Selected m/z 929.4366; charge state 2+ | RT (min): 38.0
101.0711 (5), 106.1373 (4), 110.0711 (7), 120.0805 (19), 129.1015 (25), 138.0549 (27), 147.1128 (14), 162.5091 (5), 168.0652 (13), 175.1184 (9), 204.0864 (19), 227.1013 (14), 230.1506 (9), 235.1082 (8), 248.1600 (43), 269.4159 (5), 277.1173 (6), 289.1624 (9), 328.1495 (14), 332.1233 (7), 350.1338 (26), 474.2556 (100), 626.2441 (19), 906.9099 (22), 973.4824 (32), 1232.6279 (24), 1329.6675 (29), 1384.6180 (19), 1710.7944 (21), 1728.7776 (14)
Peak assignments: 101.0711 [imm Q] | 120.0805 [imm F] | 129.1015 [y1-H2O] | 147.1128 [y1] | 227.1013 [internal PE] | 230.1506 [y2-H2O] | 235.1082 [b2] | 248.1600 [y2] | 277.1173 [internal FE] | 328.1495 [internal PET] | 332.1233 [b3-H2O] | 350.1338 [b3] | 474.2556 [y4] | 626.2441 [b5] | 973.4824 [y8] | 1232.6279 [y10] | 1384.6180 [b11] | 1710.7944 [y14]
Possible identities:
1. FSDFEMKEEQLPETK - 0.99
Modifications: none
Molecular formula: C82H124N18O29S
Precursor error: +4.5 ppm
Measured neutral mass: 1856.859 Da

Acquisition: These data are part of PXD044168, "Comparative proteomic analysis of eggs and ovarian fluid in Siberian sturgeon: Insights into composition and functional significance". This sample is of Acipenser baerii origin. Cleaved with trypsin. The instrument was Orbitrap Exploris 480.